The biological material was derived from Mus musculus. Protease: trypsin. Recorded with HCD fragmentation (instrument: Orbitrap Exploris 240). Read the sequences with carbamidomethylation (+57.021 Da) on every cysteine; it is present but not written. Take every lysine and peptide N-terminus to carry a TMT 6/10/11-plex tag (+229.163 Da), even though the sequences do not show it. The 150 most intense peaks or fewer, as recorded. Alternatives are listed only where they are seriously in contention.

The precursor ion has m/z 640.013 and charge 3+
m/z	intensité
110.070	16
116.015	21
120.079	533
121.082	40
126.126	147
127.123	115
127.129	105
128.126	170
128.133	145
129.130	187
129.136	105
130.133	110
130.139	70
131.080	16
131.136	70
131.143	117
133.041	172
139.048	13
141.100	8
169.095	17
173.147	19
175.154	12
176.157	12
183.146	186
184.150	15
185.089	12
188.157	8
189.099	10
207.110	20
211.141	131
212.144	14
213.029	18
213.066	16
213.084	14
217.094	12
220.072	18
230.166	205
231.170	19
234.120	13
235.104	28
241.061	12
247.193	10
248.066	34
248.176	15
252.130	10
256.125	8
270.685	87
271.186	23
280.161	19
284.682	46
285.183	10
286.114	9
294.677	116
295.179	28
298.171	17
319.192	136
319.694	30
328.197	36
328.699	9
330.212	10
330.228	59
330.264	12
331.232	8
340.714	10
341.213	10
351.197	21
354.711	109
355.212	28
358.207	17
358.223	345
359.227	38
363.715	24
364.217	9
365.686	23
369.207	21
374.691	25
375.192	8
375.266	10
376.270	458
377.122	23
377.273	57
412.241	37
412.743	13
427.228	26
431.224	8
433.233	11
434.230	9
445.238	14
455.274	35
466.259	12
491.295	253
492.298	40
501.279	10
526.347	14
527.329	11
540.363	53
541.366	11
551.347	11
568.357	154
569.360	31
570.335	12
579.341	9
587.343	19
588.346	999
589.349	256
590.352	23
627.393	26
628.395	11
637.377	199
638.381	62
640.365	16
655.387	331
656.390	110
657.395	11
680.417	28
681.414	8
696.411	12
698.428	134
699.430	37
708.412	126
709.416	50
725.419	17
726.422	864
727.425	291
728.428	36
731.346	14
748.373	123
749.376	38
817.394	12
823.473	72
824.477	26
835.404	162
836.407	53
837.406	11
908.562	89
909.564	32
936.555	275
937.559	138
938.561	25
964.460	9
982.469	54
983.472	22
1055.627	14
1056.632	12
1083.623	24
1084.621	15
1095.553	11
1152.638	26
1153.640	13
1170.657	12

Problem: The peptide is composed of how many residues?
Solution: Number of residues: 13.

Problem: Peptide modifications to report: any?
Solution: No modifications to list.

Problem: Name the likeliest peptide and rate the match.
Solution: QPISAPLFSCPDK (confidence 99%)

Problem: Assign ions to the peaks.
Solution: y1 at 376.270; y2 at 491.295; y3 at 588.346; y3(2+) at 294.677; y4 at 748.373; y4(2+) at 374.691; y5 at 835.404; y6 at 982.469; y7 at 1095.553; b1 at 358.223; b2 at 455.274; b3 at 568.357; b4 at 655.387; b5 at 726.422; b6 at 823.473; b7 at 936.555; b8 at 1083.623; b9 at 1170.657; y3-H2O at 570.335; y4-NH3 at 731.346; y4-H2O(2+) at 365.686; y5-H2O at 817.394; y6-H2O at 964.460; b4-H2O at 637.377; b5-H2O at 708.412; b9-H2O at 1152.638; a1 at 330.228; a3 at 540.363; a4 at 627.393; a5 at 698.428; a7 at 908.562; a8 at 1055.627; internal-AP-CO at 141.100; internal-AP at 169.095; internal-PI-CO at 183.146; internal-PD-CO at 185.089; internal-FS-CO at 207.110; internal-PI at 211.141; internal-PD at 213.084; internal-FS-H2O at 217.094; internal-SC-CO at 220.072; internal-FS at 235.104; internal-SC at 248.066; internal-SAP at 256.125; internal-PIS-H2O at 280.161; internal-PIS at 298.171; internal-PLF at 358.207; internal-PISA at 369.207; internal-PLFS at 445.238; internal-PISAP at 466.259; internal-PISAPL at 579.341; immonium F at 120.079; immonium C(cam) at 133.041; cleaved tag at 230.166; tag reporter at 126.126; tag reporter at 127.123; tag reporter at 127.129; tag reporter at 128.126; tag reporter at 128.133; tag reporter at 129.130; tag reporter at 129.136; tag reporter at 130.133; tag reporter at 130.139; tag reporter at 131.136; tag reporter at 131.143; immonium F M+1 at 121.082; internal-PI-CO M+1 at 184.150; internal-PI M+1 at 212.144; cleaved tag M+1 at 231.170; y3(2+) M+1 at 295.179; a1 M+1 at 331.232; b1 M+1 at 359.227; y4(2+) M+1 at 375.192; y1 M+1 at 377.273; y2 M+1 at 492.298; a3 M+1 at 541.366; b3 M+1 at 569.360; y3 M+1 at 589.349; y3 M+2 at 590.352; a4 M+1 at 628.395; b4-H2O M+1 at 638.381; b4 M+1 at 656.390; b4 M+2 at 657.395; a5 M+1 at 699.430; b5-H2O M+1 at 709.416; b5 M+1 at 727.425; b5 M+2 at 728.428; y4 M+1 at 749.376; b6 M+1 at 824.477; y5 M+1 at 836.407; y5 M+2 at 837.406; a7 M+1 at 909.564; b7 M+1 at 937.559; b7 M+2 at 938.561; y6 M+1 at 983.472; a8 M+1 at 1056.632; b8 M+1 at 1084.621; b9-H2O M+1 at 1153.640